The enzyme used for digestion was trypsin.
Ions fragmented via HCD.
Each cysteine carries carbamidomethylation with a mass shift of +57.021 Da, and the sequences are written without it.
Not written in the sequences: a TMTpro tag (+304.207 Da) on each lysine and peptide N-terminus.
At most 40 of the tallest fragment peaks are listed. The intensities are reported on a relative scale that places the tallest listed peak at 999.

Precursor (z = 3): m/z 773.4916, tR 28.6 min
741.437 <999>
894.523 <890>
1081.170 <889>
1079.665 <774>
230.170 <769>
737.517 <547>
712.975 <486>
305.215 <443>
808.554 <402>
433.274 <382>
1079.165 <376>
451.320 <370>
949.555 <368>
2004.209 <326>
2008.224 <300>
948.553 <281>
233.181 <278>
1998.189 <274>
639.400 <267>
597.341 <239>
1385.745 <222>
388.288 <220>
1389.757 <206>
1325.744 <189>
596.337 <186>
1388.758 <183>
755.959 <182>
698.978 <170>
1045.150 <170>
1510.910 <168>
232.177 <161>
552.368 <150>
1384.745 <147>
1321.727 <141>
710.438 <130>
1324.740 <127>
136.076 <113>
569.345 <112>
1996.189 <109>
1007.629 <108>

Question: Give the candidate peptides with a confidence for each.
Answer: KAPSKPSASTK
How sure: 99%

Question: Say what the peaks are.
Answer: y1 +K (451.32), y2 +T (552.37), y3 +S (639.40), y4 +A (710.44), y6 +PS (894.52), y9 +PSK (1510.91), y9(2+) (755.96), b1 +K (737.52), b2 +A (808.55), b5(2+) +PSK (712.98), whole tag (305.22)

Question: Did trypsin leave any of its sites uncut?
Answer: 1: after K1.